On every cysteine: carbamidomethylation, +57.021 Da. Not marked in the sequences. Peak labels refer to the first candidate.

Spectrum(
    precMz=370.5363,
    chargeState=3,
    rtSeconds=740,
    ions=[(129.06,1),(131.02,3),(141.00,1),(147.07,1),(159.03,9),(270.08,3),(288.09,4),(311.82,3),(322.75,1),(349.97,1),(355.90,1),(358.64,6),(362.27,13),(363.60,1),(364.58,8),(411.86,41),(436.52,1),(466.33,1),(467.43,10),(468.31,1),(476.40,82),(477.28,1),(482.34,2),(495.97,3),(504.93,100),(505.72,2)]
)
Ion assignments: [(131.02, "a(2)"), (159.03, "b(2)"), (270.08, "b(3)-H2O"), (288.09, "b(3)"), (311.82, "y(5)²⁺"), (362.27, "y(6)²⁺"), (364.58, "p-H2O³⁺"), (411.86, "y(7)²⁺"), (467.43, "y(8)-H2O²⁺"), (476.40, "y(8)²⁺"), (495.97, "y(9)-H2O²⁺"), (504.93, "y(9)²⁺")]
Best candidate: TGEVTRVGYK, very high
Molecular formula: C48H80N14O16; Calculated mass: 1108.5877 Da; Bonds covered: 5 of 9; Organism: Bacillus subtilis; Precursor neutral mass: 1108.587 Da

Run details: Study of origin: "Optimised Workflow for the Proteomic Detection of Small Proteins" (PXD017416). Derived from Bacillus subtilis subsp. subtilis str. 168. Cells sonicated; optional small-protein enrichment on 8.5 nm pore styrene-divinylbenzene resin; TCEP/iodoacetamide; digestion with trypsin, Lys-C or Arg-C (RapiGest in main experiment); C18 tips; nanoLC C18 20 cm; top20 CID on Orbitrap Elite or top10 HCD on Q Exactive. Digestion was done with trypsin. Ions fragmented via CID. The fragment scans are low resolution (about ±0.5 m/z).